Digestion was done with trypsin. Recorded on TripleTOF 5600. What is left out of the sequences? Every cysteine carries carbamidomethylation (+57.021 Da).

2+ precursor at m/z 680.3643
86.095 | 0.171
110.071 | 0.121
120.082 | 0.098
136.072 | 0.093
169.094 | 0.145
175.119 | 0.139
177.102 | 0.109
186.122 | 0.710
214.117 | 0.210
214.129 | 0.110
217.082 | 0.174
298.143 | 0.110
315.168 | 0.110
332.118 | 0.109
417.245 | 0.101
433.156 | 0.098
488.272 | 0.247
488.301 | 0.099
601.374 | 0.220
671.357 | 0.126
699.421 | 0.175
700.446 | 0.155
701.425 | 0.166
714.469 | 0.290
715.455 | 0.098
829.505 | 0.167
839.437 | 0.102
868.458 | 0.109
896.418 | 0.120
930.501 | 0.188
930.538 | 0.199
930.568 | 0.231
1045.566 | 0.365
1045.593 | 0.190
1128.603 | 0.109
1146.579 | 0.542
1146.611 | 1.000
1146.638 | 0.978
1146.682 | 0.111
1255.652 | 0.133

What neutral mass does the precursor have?
1358.714 Da, found by subtracting 1.00728 from the m/z and multiplying the difference by 2.

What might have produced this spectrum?
NVTDTDILALER
Confidence: secure, 99%

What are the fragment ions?
1146.611 = y10+ | 186.122 = a2+ | 1045.566 = y9+ | 714.469 = y6+ | 601.374 = y5+ | 214.117 = b2+ | 930.538 = y8+ | 217.082 = internal TD | 86.095 = L/I immonium | 175.119 = y1+ | 671.357 = precursor-H2O++ | 298.143 = b3-NH3+ | 315.168 = b3+ | 1128.603 = y10-H2O+ | 417.245 = y3+ | 433.156 = internal TDTD

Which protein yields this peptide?
Golgi pH regulator A (GPR89A, B7ZAQ6), residues 180 to 191.

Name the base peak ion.
You are looking at y10+ at m/z 1146.611, which corresponds to the last 10 residues (TDTDILALER), charge 1+.